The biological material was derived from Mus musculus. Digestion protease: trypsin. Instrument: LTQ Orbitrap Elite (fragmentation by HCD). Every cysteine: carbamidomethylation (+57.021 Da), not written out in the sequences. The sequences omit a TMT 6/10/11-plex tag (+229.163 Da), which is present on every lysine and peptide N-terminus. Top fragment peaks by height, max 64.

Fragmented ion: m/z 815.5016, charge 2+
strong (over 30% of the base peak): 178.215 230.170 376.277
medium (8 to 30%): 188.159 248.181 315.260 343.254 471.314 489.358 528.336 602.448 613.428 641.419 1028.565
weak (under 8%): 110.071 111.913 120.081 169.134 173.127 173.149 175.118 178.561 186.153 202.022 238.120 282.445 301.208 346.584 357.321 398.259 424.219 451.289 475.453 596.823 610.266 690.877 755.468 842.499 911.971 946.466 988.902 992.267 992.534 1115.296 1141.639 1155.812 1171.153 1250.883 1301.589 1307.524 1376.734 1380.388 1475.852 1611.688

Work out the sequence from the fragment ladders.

For precursor m/z 815.5016 and charge 2+: neutral mass 1628.989 Da.

y series (read from the C-terminus; start 19.018, water plus a proton):
y1 376.277: +357.259 = K(+229.16)
y2 489.358: +113.081 = L/I
y3 602.448: +113.090 = L/I
End of the y ladder to MH+: 1027.55 = residues not identified by this step

Starting from a proton (1.007), the b series reads from the N-terminus:
b1 343.254: +342.247 = L/I with the terminal +229.16
b2 471.314: +128.060 = Q
b3 528.336: +57.022 = G
b4 641.419: +113.083 = L/I
b5 755.468: +114.049 = N
b6 842.499: +87.031 = S
b 1028.565: +186.066 = a gap that fits W, or A + D, or E + G (order open)
b 1141.639: +113.074 = L/I
Going from the last b ion to the whole peptide (MH+ minus water): 470.35 = a gap that fits K(+229.16) + L/I (order open)

Combined: LQGLNS(186.066 Da)LLK. These steps give only the mass of each gap. L is written for L/I.

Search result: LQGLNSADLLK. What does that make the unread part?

186.066 Da is AD, whose residues add up to 186.064.
Calculated mass 1628.987 Da; observed 1628.989 Da.

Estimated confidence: confident, 99%
Fragment annotation: {"intact tag": 230.170, "a1": 315.260, "b1": 343.254, "y1": 376.277, "b2": 471.314, "y2": 489.358, "b3": 528.336, "y3": 602.448, "a4": 613.428, "b4": 641.419, "b5": 755.468, "b6": 842.499, "b8": 1028.565, "b9": 1141.639}